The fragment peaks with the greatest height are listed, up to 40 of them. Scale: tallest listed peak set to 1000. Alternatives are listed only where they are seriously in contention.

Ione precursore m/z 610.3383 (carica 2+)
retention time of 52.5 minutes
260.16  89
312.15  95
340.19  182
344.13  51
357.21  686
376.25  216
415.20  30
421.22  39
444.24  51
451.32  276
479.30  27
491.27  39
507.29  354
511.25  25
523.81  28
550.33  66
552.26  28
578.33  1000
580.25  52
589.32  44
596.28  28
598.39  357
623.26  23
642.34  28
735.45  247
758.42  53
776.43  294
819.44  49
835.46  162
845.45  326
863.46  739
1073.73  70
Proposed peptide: (+304.21)-AMAPTSPQI 0.99
Formula: C47[13C]7H91N11[15N]2O16S; Backbone bonds with an ion: 6 of 8; Source protein: Large ribosomal subunit protein bL9m (MRPL9, Q9BYD2); Protein's organism: Homo sapiens; Order not shown by the fragments: P4-T5, Q8-I9
Matched peaks:
260.16,y2
357.21,y3
444.24,y4
642.34,y6
376.25,b1
507.29,b2
578.33,b3
776.43,b5
863.46,b6
340.19,y3-NH3
758.42,b5-H2O
845.45,b6-H2O
479.30,a2
550.33,a3
835.46,a6
511.25,PTSPQ internal

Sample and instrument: The sample was taken from Homo sapiens. The study asks how cancer-associated fibroblasts make EML4-ALK-driven non-small cell lung cancer cells resistant to ALK kinase inhibitors. Cell-type-specific labelling with amino acid precursors (CTAP) was combined with TMTpro 16-plex expression proteomics to compare cancer cells in monoculture and in coculture with fibroblasts, treated with vehicle (DMSO) or an ALK inhibitor, with 4 replicates each. All runs here are high-pH fractions of one multiplexed pool. Sample details: run type: fraction series; extract: whole proteome (no phospho-enrichment); tmt channels: vehicle (DMSO) or ALK inhibitor (AL1), monoculture or coculture with fibroblasts, 4 replicates each; fraction: 11. Protease: trypsin. Tandem mass spectra were obtained on Q Exactive.